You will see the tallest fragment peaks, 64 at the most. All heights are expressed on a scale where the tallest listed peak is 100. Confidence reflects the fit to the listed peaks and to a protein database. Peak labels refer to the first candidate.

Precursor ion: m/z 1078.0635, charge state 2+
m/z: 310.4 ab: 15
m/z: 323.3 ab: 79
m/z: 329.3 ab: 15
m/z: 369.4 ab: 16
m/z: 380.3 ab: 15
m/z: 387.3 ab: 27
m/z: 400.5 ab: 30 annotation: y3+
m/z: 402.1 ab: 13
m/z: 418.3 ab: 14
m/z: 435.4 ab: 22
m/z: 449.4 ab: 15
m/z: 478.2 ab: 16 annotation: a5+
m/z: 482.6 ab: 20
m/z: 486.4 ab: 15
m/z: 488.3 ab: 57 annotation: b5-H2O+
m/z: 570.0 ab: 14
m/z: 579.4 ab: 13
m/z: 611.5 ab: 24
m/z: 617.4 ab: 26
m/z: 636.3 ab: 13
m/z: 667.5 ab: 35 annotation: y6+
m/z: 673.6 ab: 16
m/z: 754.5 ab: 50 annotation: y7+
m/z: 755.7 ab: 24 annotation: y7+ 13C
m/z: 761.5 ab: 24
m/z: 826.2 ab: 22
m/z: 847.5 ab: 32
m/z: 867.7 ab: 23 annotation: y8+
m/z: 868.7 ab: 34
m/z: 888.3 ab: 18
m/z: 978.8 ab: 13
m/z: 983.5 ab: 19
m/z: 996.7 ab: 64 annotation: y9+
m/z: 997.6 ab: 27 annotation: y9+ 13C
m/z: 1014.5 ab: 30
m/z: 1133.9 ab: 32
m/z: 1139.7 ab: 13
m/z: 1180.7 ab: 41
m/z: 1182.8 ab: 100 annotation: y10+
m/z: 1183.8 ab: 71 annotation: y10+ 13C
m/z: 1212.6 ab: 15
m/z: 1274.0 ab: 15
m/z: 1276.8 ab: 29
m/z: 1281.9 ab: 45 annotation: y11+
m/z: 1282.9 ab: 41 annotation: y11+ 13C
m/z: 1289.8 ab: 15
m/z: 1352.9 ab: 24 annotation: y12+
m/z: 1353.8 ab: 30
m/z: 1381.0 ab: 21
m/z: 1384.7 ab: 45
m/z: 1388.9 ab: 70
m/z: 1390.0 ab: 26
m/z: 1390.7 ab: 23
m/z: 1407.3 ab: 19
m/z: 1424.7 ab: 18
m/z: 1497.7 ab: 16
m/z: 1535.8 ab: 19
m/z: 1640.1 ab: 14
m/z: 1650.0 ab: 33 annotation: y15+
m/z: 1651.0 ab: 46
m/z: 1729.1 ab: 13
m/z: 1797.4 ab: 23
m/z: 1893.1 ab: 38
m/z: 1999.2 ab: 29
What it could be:
- (+42.01)-AASSFPEAAVWELSPAVKPR 99%
Calculated monoisotopic mass: 2154.1110 Da
Cleavages seen: 9 of 19
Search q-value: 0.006
Taxon: Gallus gallus
Observed mass: 2154.112 Da

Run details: Species of origin: Gallus gallus. SILAC labelling (Arg10, Lys8), chromosome scaffold isolation; LC-MS/MS on LTQ Orbitrap Velos with CID and ion trap MS2. The proteins underwent trypsin digestion. The instrument was LTQ Orbitrap Velos. The fragment scans are low resolution (about ±0.5 m/z).